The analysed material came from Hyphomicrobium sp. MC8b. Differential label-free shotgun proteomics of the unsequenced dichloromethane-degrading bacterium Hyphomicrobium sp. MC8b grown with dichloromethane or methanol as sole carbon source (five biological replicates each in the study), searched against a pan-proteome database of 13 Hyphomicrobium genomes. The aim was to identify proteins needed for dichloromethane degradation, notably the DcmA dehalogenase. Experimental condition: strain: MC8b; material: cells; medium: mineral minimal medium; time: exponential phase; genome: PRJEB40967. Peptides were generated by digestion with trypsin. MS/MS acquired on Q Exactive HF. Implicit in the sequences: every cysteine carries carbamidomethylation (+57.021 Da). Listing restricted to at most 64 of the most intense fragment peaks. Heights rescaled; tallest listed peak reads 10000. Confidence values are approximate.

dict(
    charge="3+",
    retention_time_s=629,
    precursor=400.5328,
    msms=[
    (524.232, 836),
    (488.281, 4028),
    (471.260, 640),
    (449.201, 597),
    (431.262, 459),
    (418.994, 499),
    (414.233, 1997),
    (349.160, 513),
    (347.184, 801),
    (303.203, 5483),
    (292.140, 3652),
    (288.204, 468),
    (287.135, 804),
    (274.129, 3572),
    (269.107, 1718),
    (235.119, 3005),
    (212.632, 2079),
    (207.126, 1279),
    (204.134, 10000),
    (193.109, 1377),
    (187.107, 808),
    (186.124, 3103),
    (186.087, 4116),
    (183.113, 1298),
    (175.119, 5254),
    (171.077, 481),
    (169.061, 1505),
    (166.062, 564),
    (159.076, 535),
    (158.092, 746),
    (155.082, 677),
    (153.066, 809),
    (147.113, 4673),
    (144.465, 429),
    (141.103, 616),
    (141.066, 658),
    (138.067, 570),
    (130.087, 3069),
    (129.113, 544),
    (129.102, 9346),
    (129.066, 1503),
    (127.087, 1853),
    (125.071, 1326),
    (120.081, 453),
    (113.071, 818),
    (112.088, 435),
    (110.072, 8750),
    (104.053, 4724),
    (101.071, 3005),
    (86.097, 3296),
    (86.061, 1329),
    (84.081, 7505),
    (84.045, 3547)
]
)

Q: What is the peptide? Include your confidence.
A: GPHMTSTGQVGK (near certain)

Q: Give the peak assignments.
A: [(147.113, "y1"), (204.134, "y2"), (303.203, "y3"), (431.262, "y4"), (488.281, "y5"), (155.082, "b2"), (292.140, "b3"), (524.232, "b5"), (449.201, "b9^2"), (129.102, "y1-H2O"), (130.087, "y1-NH3"), (186.124, "y2-H2O"), (187.107, "y2-NH3"), (414.233, "y4-NH3"), (471.260, "y5-NH3"), (274.129, "b3-H2O"), (127.087, "a2"), (141.066, "int TG-H2O"), (158.092, "int GQ-CO"), (159.076, "int TG"), (186.087, "int GQ"), (207.126, "int PH-CO"), (235.119, "int PH"), (269.107, "int HM"), (287.135, "int TGQ"), (84.045, "immonium Q-NH3"), (84.081, "immonium K-NH3"), (101.071, "immonium Q"), (104.053, "immonium M"), (110.072, "immonium H")]

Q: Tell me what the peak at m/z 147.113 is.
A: The signal at m/z 147.113 is annotated y1: the last residue (K), charge 1+.

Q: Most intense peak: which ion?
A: The annotation at m/z 204.134 is y2, which stands for the last 2 residues (GK), charge 1+.

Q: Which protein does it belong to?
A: Threonine--tRNA ligase (thrS, A0A1I7NWN7, Hyphomicrobium facile), residues 185 to 196.

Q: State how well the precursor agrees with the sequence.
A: The theoretical value, m/z 400.5328, yields a relative error of +0.1 ppm.